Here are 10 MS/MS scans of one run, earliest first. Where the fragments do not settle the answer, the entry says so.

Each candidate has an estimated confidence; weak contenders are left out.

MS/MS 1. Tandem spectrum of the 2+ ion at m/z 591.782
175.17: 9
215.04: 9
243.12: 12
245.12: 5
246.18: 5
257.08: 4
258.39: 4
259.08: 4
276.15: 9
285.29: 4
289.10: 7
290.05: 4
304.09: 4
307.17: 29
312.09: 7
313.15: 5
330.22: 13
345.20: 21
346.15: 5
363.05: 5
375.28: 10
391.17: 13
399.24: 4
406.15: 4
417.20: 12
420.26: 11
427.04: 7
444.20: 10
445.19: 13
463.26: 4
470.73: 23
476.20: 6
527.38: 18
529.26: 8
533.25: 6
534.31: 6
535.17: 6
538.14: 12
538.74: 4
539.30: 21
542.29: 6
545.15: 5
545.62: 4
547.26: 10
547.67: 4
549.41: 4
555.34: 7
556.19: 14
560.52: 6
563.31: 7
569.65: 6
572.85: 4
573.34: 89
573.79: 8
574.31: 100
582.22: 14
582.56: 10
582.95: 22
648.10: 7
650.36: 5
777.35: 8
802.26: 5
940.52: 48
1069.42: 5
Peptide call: IEYEDSNGKK (0.99)
Identified fragments: 215.04: a2; 243.12: b2; 406.15: b3; 470.73: y8++; 533.25: y5; 582.95: precursor-H2O++; 650.36: b5; 777.35: y7; 940.52: y8; 1069.42: y9

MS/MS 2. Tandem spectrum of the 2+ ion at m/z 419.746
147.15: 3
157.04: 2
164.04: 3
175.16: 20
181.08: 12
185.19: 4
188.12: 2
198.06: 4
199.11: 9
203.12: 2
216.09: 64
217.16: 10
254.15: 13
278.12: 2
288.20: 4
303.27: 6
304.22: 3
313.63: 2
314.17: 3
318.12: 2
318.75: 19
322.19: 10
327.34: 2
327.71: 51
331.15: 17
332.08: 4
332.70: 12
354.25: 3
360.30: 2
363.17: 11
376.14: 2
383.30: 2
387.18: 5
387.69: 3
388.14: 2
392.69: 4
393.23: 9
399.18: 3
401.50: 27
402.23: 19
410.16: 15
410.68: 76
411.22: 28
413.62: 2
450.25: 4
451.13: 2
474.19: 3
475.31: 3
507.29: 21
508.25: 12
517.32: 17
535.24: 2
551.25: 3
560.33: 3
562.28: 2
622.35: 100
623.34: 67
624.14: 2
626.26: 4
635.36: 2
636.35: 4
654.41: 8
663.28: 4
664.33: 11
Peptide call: LAHATGLR (0.99)
Identified fragments: 175.16: y1; 185.19: b2; 288.20: y2; 322.19: b3; 327.71: y6++; 332.70: b7++; 363.17: y7++; 393.23: b4; 410.68: precursor-H2O++; 517.32: y5; 551.25: b6; 654.41: y6; 664.33: b7

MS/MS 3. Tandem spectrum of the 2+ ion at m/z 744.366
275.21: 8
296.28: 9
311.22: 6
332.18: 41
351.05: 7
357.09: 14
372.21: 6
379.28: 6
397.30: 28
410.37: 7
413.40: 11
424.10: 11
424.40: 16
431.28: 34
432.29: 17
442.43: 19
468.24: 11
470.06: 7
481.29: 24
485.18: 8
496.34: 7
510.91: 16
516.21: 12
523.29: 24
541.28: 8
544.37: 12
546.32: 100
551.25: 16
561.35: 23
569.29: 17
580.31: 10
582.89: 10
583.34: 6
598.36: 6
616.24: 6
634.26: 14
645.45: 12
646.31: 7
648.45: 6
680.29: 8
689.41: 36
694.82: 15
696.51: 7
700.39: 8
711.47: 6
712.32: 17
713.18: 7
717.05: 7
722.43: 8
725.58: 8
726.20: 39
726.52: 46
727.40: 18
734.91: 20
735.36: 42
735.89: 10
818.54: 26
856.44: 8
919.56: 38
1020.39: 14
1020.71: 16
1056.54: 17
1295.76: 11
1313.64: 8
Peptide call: [-17.0265]-QIGDATTEKEKER (0.99)
Identified fragments: 379.28: b4-H2O; 397.30: b4; 432.29: y3; 468.24: b5; 510.91: y8++; 541.28: a6; 544.37: y4-NH3; 546.32: y9++; 551.25: b6-H2O; 561.35: y4; 569.29: b6; 689.41: y5; 735.36: precursor-H2O++; 818.54: y6; 919.56: y7; 1020.71: y8; 1056.54: b10; 1295.76: b12-H2O; 1313.64: b12

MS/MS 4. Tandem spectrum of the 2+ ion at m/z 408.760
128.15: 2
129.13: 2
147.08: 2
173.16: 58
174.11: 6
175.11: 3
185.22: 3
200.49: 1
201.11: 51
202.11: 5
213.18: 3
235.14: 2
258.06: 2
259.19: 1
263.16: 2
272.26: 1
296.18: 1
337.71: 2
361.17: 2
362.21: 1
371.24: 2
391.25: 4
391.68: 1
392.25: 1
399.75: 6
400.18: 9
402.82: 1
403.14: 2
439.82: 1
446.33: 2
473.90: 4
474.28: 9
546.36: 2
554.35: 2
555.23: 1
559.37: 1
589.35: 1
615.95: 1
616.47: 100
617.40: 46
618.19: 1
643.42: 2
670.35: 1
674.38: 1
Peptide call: TVGLTVVK (0.85)
Identified fragments: 147.08: y1; 173.16: a2; 201.11: b2; 371.24: b4; 399.75: precursor-H2O++; 616.47: y6; 617.40: y6 isotope

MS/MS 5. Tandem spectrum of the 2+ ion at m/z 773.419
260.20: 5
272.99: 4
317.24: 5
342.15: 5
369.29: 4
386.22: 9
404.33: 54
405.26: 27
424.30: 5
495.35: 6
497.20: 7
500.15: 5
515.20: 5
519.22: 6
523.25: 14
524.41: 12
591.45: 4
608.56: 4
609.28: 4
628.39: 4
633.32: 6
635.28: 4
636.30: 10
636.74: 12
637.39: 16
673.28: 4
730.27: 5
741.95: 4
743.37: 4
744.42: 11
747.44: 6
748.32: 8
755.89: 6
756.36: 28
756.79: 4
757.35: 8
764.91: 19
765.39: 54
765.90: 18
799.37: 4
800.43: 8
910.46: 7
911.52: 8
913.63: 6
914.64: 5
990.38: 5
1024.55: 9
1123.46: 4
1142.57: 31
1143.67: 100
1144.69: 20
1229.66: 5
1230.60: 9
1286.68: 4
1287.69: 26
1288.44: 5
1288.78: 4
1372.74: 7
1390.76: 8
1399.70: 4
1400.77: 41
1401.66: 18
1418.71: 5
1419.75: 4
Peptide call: RGPLVIYNNDSGIK (0.99)
Identified fragments: 260.20: y2; 317.24: y3; 386.22: y4-H2O; 404.33: y4; 424.30: b4; 495.35: a5; 519.22: y5; 523.25: b5; 633.32: y6; 636.30: b6; 730.27: y7-NH3; 747.44: y7; 765.39: precursor-NH3++; 799.37: b7; 910.46: y8; 913.63: b8; 1142.57: b10; 1229.66: b11; 1286.68: b12; 1372.74: y13-NH3; 1399.70: b13

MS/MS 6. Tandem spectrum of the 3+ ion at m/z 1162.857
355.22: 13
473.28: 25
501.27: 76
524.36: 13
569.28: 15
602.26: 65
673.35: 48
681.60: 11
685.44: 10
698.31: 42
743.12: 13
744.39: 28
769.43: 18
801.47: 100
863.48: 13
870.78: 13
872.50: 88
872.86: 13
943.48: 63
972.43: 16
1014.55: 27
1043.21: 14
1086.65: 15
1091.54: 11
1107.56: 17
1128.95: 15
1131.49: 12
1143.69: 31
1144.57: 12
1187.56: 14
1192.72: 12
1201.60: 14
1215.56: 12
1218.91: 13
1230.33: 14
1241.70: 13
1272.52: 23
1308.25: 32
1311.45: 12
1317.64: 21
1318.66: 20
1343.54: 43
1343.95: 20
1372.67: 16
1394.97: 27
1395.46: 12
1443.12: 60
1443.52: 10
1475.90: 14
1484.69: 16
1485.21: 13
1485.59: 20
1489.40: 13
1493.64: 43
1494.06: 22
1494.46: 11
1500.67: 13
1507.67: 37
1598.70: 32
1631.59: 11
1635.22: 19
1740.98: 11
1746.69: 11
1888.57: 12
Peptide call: KATGDPQPGGGESESSLAADDAQSSEAAAGAATPADAK (0.99)
Identified fragments: 473.28: b5; 501.27: y5; 602.26: y6; 673.35: y7; 698.31: b7; 744.39: y8; 801.47: y9; 870.78: b19++; 872.50: y10; 943.48: y11; 1014.55: y12; 1128.95: b24++; 1143.69: y13; 1144.57: y13 isotope; 1187.56: y26-H2O++; 1272.52: b27++; 1308.25: b28++; 1311.45: b14; 1317.64: y15; 1318.66: y15 isotope; 1343.54: b29++; 1394.97: y31++; 1443.12: b32++; 1484.69: b33-H2O++; 1485.59: b16; 1493.64: b33++; 1507.67: y33++; 1598.70: b17; 1635.22: b36++ or y36-H2O++; 1746.69: y19

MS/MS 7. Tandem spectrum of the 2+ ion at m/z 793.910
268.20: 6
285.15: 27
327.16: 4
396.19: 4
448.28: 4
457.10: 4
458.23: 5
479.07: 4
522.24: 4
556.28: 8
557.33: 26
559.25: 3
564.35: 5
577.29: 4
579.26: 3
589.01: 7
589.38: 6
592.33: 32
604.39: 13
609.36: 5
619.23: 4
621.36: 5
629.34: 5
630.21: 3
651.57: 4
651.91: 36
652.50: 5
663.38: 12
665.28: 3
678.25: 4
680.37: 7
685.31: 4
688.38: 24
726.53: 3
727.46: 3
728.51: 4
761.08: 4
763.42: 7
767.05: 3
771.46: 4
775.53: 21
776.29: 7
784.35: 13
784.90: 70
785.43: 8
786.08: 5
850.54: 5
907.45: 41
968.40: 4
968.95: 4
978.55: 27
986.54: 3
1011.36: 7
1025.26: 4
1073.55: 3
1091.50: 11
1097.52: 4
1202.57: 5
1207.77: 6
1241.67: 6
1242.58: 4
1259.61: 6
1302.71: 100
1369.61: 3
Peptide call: QGVPNLAGSSVEMVAK (0.99)
Identified fragments: 268.20: b3-NH3; 285.15: b3; 448.28: y4; 559.25: y5-H2O; 577.29: y5; 592.33: b6-NH3; 609.36: b6; 651.91: y13++; 663.38: b7-NH3; 680.37: b7; 763.42: y7; 784.90: precursor-H2O++; 850.54: y8; 907.45: y9; 978.55: y10; 1073.55: y11-H2O; 1091.50: y11; 1302.71: y13; 1369.61: b14

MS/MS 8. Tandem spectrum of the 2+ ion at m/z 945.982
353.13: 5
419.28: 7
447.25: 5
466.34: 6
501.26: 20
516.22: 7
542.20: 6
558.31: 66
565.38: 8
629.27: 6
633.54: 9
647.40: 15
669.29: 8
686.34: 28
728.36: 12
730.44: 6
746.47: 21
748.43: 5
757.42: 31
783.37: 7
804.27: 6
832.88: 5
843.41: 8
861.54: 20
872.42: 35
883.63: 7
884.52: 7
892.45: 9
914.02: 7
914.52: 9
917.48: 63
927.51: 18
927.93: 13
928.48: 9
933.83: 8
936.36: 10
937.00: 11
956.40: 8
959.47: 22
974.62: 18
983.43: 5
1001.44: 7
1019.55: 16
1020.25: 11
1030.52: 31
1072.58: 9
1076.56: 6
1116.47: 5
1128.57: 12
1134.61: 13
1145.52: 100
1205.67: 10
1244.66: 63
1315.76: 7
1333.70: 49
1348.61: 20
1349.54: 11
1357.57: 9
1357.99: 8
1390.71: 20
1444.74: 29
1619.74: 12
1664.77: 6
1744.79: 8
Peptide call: ILGYSLVDLC[+57.0215]AQGPQEK (0.99)
Identified fragments: 419.28: a4; 447.25: b4; 501.26: y4; 516.22: b5-H2O; 558.31: y5; 629.27: b6-H2O; 647.40: b6; 669.29: y6-NH3; 686.34: y6; 728.36: b7-H2O; 746.47: b7; 757.42: y7; 804.27: y14++; 832.88: y15++; 843.41: b8-H2O; 861.54: b8; 917.48: y8; 937.00: precursor-H2O++; 974.62: b9; 1030.52: y9; 1116.47: b10-H2O; 1128.57: y10-NH3; 1134.61: b10; 1145.52: y10; 1205.67: b11; 1244.66: y11; 1315.76: b12-H2O; 1333.70: b12; 1357.57: y12; 1390.71: b13; 1444.74: y13; 1664.77: y15; 1744.79: b16

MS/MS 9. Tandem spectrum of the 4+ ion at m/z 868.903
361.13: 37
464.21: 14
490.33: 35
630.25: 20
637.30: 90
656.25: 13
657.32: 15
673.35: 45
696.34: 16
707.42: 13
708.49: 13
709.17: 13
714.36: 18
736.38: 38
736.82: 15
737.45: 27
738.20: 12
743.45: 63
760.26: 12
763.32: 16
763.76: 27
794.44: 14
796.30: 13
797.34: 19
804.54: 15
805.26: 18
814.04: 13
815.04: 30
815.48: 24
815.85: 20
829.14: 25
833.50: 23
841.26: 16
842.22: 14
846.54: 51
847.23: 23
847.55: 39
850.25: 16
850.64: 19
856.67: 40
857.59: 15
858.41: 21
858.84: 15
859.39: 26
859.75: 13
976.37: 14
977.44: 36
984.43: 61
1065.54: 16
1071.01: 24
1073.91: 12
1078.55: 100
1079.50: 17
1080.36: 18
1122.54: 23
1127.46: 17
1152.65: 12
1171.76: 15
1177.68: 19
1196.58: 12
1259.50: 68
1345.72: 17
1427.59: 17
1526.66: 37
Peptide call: EVVVASETDDDQDEDRDGIADVDQISPDALLK (0.60)
Identified fragments: 656.25: y6; 657.32: y12++; 696.34: b7-H2O; 714.36: b7; 743.45: y7; 797.34: b8-H2O; 815.48: b8; 856.67: y8; 857.59: y8 isotope; 984.43: y9; 1080.36: b20++

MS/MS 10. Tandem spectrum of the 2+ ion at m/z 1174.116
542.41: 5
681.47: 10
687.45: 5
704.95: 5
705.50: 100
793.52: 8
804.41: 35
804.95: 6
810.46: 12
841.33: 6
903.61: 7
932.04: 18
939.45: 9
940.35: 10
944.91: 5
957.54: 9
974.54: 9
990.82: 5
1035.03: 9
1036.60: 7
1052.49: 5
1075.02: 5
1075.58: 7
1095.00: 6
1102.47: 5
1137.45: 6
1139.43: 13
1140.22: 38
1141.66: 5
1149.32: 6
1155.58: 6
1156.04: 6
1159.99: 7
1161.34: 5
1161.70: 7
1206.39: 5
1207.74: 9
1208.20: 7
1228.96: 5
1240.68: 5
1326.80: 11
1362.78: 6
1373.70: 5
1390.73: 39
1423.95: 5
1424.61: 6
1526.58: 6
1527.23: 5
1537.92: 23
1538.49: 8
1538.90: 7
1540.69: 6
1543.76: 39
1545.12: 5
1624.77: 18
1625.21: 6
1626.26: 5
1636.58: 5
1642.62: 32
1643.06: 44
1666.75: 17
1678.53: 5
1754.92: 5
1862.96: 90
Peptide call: VVNTAPVEFPM[+15.9949]TAAVVPFTVNK (0.90)
Identified fragments: 681.47: b7; 705.50: y6; 793.52: b8-NH3; 804.41: y7; 810.46: b8; 903.61: y8; 932.04: y17++; 939.45: b9-H2O; 940.35: b9-NH3; 957.54: b9; 974.54: y9; 1036.60: b10-H2O; 1075.02: y20++; 1390.73: y13; 1537.92: y14; 1543.76: b15; 1624.77: b16-H2O; 1666.75: y15; 1862.96: y17

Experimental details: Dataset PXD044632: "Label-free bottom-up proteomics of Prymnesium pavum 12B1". The origin of the sample is Prymnesium parvum. Protein cleavage by trypsin. Fragmentation: CID; instrument: Orbitrap Fusion. Fragments were measured at unit resolution, so match them within 0.5 m/z.